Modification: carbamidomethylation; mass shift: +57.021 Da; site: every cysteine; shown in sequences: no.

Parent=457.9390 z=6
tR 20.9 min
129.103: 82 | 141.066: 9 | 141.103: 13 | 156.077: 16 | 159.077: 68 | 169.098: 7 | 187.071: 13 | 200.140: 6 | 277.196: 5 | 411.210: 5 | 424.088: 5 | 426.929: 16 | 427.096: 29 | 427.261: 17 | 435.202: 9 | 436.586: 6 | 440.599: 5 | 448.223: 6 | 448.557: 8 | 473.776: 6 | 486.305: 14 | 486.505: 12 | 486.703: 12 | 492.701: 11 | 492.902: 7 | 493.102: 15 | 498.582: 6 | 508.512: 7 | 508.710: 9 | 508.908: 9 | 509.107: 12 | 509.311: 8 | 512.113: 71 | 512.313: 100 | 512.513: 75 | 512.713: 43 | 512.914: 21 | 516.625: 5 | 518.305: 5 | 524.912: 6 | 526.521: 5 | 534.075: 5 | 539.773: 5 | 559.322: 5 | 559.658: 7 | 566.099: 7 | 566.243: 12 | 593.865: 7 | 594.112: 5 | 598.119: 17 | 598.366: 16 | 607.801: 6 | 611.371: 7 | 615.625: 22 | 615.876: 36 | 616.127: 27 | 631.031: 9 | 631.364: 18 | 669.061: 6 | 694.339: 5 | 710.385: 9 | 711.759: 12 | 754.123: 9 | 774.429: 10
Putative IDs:
1. DAPAKKKLSKKKLARQKEKMMRE (confidence 0.90)
Mods: none; Molecular formula: C118H216N38O32S2; Calculated monoisotopic mass: 2741.5884 Da; Precursor error: +0.7 ppm; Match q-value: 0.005; Organism: Trichoplusia ni; Residues the ladder does not order: D1-A2, P3-K5, K6-L8, S9-K10, L13-E18, M21-E23
Peaks accounted for: {"a2": 159.077, "b2": 187.071, "y21^6": 426.929, "y21^6 13C": 427.096, "y21^6 13C2": 427.261, "y3": 435.202, "y12+++": 516.625, "y13+++": 559.322, "y13+++ 13C": 559.658, "y4": 566.243, "y15+++": 631.031, "y15+++ 13C": 631.364, "y5": 694.339, "y11++": 710.385, "y18+++": 754.123, "y12++": 774.429}

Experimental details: The analysed material came from Trichoplusia ni. Conditions of this sample: strain: High Five cells; material: purified recombinant human UBR4/KCMF1/CALM1 complex with copurified insect proteins; extract: HisTrap affinity and size-exclusion purification. Protease for the digest: Asp-N. Fragmentation was carried out by HCD, with Orbitrap Exploris 480 as the instrument.